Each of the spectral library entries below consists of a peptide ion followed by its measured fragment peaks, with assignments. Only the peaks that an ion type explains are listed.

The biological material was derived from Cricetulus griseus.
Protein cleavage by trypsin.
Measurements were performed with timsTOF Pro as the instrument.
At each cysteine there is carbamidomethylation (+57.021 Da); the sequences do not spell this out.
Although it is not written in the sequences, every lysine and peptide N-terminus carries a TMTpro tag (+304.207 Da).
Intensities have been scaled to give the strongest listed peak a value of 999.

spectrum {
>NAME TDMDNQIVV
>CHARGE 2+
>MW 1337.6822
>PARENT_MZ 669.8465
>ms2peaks
406.26/67 "b1"
503.28/70 "b2-H2O"
521.29/798 "b2"
624.33/48 "a3"
652.33/730 "b3"
767.36/999 "b4"
853.40/66 "a5"
881.40/498 "b5"
981.46/154 "a6"
1009.45/539 "b6"
}
Conf.: 0.98

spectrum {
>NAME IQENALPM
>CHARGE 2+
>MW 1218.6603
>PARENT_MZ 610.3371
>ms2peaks
247.11/166 "y2"
305.21/187 "whole tag"
390.31/82 "a1"
418.30/230 "b1"
518.36/67 "a2"
546.35/312 "b2"
675.40/614 "b3"
772.42/60 "b4-NH3"
789.44/999 "b4"
832.48/247 "a5"
860.48/682 "b5"
973.57/65 "b6"
}
Conf.: 0.98

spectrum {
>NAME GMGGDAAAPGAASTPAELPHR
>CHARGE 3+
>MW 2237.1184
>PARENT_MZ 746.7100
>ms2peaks
110.07/637 "immonium H"
158.09/137 "y1-NH3"
200.10/172 "int GAA"
226.12/81 "int APG"
230.08/113 "int GGD"
392.20/177 "y3-NH3"
409.23/312 "y3"
493.27/88 "b2"
504.30/109 "y4-H2O"
522.31/85 "y4"
550.30/230 "b3"
607.31/107 "b4"
651.36/97 "y5"
722.34/999 "b5"
793.39/660 "b6"
801.43/75 "y7-H2O"
819.45/830 "y7"
864.42/548 "b7"
920.50/236 "y8"
935.46/560 "b8"
989.52/96 "y9-H2O"
1007.53/244 "y9"
1078.56/74 "y10"
1206.61/132 "y12"
}
Conf.: 0.99

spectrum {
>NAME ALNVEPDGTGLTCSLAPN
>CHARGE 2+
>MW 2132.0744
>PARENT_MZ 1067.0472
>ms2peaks
230.11/286 "y2"
301.15/101 "y3"
489.33/72 "b2"
541.26/35 "int PDGTGL"
603.38/82 "b3"
661.30/41 "y6"
702.45/289 "b4"
831.49/999 "b5"
1043.57/100 "b7"
1073.49/38 "y11-NH3"
1100.59/55 "b8"
1183.63/108 "b9-H2O"
1201.64/56 "b9"
1240.64/347 "b10-H2O"
1258.66/169 "b10"
1302.59/40 "y13"
1371.75/497 "b11"
1454.78/198 "b12-H2O"
1472.78/752 "b12"
1614.83/168 "b13-H2O"
1701.86/41 "b14-H2O"
1719.84/95 "b14"
1886.96/118 "b16-NH3"
}
Conf.: 0.99